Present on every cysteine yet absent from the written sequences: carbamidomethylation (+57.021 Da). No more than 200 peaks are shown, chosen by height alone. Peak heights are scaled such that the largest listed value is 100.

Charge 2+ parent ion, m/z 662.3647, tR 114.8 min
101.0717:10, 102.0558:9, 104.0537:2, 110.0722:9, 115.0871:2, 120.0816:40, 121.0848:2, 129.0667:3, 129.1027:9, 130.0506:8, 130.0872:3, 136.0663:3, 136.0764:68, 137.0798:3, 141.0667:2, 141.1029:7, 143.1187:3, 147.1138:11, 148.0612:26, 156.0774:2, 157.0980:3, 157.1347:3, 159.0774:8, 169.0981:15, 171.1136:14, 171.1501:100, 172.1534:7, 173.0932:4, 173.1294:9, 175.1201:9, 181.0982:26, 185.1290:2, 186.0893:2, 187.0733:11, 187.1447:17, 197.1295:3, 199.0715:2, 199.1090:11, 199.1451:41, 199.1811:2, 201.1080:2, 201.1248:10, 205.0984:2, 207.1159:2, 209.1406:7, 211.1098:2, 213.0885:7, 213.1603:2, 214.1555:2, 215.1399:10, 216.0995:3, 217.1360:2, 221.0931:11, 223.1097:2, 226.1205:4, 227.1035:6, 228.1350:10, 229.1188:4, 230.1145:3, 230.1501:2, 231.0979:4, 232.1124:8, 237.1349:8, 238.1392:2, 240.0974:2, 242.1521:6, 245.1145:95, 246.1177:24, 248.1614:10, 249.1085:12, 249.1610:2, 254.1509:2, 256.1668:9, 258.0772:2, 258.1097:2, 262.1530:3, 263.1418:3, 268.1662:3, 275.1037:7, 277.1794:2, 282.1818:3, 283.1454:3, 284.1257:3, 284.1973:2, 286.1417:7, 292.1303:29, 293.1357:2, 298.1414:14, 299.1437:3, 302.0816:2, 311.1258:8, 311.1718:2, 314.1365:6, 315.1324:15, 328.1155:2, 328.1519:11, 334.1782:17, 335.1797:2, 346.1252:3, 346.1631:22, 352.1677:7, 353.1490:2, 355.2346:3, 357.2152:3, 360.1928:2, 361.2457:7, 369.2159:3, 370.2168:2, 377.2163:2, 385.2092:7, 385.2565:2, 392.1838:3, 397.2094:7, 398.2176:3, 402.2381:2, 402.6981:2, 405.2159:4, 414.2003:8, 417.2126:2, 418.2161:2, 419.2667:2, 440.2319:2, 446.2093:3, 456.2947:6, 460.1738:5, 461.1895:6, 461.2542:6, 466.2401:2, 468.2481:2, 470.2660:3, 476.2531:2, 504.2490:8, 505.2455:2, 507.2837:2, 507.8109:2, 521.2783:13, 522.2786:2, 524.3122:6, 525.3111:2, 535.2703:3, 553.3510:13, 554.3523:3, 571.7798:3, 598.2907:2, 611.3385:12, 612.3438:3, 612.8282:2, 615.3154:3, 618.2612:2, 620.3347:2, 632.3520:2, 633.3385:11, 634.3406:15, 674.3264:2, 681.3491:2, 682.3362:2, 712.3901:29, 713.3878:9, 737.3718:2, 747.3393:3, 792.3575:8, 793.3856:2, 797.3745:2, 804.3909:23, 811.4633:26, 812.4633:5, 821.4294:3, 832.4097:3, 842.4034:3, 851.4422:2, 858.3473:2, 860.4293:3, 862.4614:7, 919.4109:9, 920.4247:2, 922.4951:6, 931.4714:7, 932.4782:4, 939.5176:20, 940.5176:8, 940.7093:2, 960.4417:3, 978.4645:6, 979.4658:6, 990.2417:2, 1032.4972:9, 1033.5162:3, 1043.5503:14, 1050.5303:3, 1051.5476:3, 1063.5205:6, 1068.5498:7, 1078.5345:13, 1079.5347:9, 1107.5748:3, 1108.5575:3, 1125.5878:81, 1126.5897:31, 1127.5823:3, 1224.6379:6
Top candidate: VVGEQVTSYLTK
ID confidence: 99%
PTMs: none; Precursor mass error: +5.0 ppm; Share of listed intensity explained: 38%; Bonds covered: 11 of 11; Species: Homo sapiens
Interpreted peaks:
101.0717,immonium Q
102.0558,immonium E
129.1027,y(1)-H2O+
130.0872,y(1)-NH3+
136.0764,immonium Y
137.0798,immonium Y M+1
147.1138,y(1)+
171.1501,a(2)+
172.1534,a(2)+ M+1
199.1451,b(2)+
230.1501,y(2)-H2O+
248.1614,y(2)+
256.1668,b(3)+
286.1417,int(VGE)
315.1324,int(GEQ)
357.2152,a(4)+
361.2457,y(3)+
385.2092,b(4)+
414.2003,int(VGEQ)
461.2542,y(8)-H2O++
470.2660,y(8)++
507.2837,y(4)-NH3+
524.3122,y(4)+
525.3111,y(4)+ M+1
611.3385,y(5)+
612.3438,y(5)+ M+1
612.8282,y(11)++
712.3901,y(6)+
713.3878,y(6)+ M+1
811.4633,y(7)+
812.4633,y(7)+ M+1
922.4951,y(8)-NH3+
939.5176,y(8)+
940.5176,y(8)+ M+1
1050.5303,y(9)-H2O+
1051.5476,y(9)-NH3+
1068.5498,y(9)+
1107.5748,y(10)-H2O+
1108.5575,y(10)-NH3+
1125.5878,y(10)+
1126.5897,y(10)+ M+1
1224.6379,y(11)+

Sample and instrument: This sample is of Homo sapiens origin. Experimental condition: method: Q Exactive, LC-MS/MS. For these spectra the fragmentation method was HCD.